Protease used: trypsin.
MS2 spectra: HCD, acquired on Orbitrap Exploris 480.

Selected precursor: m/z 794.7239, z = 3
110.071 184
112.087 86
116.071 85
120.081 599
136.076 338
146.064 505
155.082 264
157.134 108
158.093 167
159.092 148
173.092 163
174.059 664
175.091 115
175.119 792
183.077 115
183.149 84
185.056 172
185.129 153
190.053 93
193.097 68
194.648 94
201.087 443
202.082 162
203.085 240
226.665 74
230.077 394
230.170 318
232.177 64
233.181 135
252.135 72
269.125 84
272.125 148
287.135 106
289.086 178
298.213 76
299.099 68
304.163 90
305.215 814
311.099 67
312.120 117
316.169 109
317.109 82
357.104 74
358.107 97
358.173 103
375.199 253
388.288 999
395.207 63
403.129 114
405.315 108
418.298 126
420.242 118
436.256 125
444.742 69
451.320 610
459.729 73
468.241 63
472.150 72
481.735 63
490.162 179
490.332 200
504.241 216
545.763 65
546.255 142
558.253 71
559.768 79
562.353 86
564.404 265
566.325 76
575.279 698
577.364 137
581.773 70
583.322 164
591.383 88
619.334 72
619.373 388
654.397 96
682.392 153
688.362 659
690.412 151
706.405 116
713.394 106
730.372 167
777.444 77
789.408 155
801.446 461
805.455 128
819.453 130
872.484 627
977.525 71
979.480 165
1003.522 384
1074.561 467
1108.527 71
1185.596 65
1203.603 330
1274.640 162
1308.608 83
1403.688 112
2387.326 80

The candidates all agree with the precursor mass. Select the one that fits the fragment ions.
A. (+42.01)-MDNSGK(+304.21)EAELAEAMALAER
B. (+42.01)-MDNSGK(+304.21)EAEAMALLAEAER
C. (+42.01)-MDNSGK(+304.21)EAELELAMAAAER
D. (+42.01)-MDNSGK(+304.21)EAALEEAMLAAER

B, which is (+42.01)-MDNSGK(+304.21)EAEAMALLAEAER. For the b and y ions, the match counts are 14 for A, 20 for B, 14 for C and 12 for D.

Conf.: secure
Labelled peaks: 112.087 imm. R-17, 146.064 a1, 157.134 int(AL-28), 158.093 y1-17, 173.092 int(EA-28), 174.059 b1, 175.091 int(AM-28), 175.119 y1, 183.077 int(EA-18), 185.129 int(AL), 201.087 int(EA), 202.082 int(NS), 203.085 int(AM), 230.077 int(DN), 272.125 int(AEA), 287.135 y2-17, 289.086 b2, 298.213 int(ALL), 299.099 int(DNS-18), 304.163 y2, 305.215 cleaved tag, 316.169 int(MAL), 317.109 int(DNS), 358.173 y3-17, 375.199 y3, 403.129 b3, 472.150 b4-18, 481.735 b6-17(2+), 490.162 b4, 490.332 int(GK(+304.21)), 504.241 y4, 545.763 b7-18(2+), 546.255 b7-17(2+), 558.253 y5-17, 562.353 int(K(+304.21)E), 575.279 y5, 577.364 int(SGK(+304.21)), 581.773 b8-17(2+), 619.373 int(GK(+304.21)E), 688.362 y6, 690.412 int(GK(+304.21)EA), 706.405 int(SGK(+304.21)E), 801.446 y7, 872.484 y8, 979.480 b6, 1003.522 y9, 1074.561 y10, 1108.527 b7, 1185.596 y11-18, 1203.603 y11, 1274.640 y12, 1308.608 b9, 1403.688 y13